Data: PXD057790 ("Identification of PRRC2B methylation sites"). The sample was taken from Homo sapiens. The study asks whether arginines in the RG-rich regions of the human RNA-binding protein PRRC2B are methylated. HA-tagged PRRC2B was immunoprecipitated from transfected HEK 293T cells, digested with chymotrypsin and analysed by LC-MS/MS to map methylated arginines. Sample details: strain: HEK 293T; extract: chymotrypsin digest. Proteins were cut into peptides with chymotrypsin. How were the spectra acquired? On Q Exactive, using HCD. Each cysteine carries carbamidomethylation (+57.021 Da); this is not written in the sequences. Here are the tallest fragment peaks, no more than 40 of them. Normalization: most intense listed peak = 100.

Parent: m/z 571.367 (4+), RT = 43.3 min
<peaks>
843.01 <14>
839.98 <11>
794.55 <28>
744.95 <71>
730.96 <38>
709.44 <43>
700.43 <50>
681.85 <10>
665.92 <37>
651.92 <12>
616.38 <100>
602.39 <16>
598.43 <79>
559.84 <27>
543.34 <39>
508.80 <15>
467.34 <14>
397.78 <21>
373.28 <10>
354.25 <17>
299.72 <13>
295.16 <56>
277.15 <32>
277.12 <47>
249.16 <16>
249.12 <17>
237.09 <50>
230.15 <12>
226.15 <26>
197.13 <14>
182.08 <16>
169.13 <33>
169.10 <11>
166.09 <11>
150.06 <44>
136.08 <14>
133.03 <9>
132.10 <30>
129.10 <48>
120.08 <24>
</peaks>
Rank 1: VRLIPAPRGTGIVSAPVPKKLL, 90%
Modifications: none; Chemical formula: C106H188N30O25; Intensity explained: 55%; Bond coverage: 8 of 21
Fragment annotation:
m/z 132.10: y1
m/z 373.28: y3
m/z 598.43: y5
m/z 299.72: y5²⁺
m/z 794.55: y7
m/z 397.78: y7²⁺
m/z 559.84: b11²⁺
m/z 616.38: b12²⁺
m/z 665.92: b13²⁺
m/z 709.44: b14²⁺
m/z 744.95: b15²⁺
m/z 843.01: b17²⁺
m/z 120.08: b2-NH3²⁺
m/z 700.43: b14-H2O²⁺
m/z 169.10: int. PA
m/z 169.13: int. PV-CO
m/z 197.13: int. PV
m/z 226.15: int. PK
m/z 354.25: int. PKK